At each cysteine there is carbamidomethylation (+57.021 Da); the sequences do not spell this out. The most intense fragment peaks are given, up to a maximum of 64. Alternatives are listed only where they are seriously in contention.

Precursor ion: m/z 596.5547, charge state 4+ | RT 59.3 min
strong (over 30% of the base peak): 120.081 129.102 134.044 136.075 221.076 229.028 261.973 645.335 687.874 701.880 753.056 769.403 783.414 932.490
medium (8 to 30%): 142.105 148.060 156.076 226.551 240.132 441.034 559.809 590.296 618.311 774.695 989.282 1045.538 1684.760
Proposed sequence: KRRFVSQTN[Deamidated]GNLYIANVEASD - 80%
Peak identities: 783.41 (b13^2), 645.34 (b11^2), 701.88 (b12^2), 136.08 (Y immonium), 932.49 (b16^2), 221.08 (y2), 134.04 (y1), 120.08 (F immonium), 559.81 (b9^2)

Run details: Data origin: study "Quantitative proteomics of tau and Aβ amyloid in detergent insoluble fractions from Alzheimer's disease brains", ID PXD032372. Species of origin: Homo sapiens. The digest was prepared with Lys-N. MS instrument: Orbitrap Eclipse | fragmentation: HCD.